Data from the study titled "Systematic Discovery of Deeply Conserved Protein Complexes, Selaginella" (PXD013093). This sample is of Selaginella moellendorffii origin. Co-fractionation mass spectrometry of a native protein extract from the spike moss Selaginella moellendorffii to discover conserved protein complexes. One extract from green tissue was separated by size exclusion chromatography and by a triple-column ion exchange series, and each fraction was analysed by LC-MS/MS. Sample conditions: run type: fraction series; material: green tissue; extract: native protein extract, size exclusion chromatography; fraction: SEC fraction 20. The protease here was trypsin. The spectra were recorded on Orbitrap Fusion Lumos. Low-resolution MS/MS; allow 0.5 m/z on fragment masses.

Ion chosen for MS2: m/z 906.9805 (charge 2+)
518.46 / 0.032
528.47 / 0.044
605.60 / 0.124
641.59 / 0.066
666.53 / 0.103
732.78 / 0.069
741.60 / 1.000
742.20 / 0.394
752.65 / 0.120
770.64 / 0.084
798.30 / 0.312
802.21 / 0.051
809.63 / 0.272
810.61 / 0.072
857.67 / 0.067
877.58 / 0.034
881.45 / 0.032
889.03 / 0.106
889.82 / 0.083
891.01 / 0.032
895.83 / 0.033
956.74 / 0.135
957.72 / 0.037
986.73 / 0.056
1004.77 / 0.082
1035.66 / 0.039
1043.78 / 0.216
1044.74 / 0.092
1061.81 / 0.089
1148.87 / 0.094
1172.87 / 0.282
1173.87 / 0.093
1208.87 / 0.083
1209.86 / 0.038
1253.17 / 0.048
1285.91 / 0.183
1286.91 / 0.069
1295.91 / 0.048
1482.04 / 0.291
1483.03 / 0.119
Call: AFLPVIESFGFSTELR, 99%
Modified residues: none; Elemental formula: C86H129N19O24; Theoretical neutral mass: 1811.9458 Da; Precursor error: +0.4 ppm; Backbone bonds with an ion: 10 of 15; Precursor neutral mass: 1811.946 Da; Order taken from the database: A1-F2, P4-V5, T13-R16
Fragment ions: {"518.46": "y4", "528.47": "b5", "605.60": "y5", "641.59": "b6", "732.78": "y13-H2O++", "741.60": "y13++", "752.65": "y6 or b7-H2O", "770.64": "b7", "798.30": "y14++", "809.63": "y7", "810.61": "y7 iso1", "857.67": "b8", "956.74": "y8", "957.72": "y8 iso1", "986.73": "b9-H2O", "1004.77": "b9", "1043.78": "y9", "1044.74": "y9 iso1", "1061.81": "b10", "1172.87": "y10", "1173.87": "y10 iso1", "1208.87": "b11", "1209.86": "b11 iso1", "1285.91": "y11", "1286.91": "y11 iso1", "1295.91": "b12", "1482.04": "y13", "1483.03": "y13 iso1"}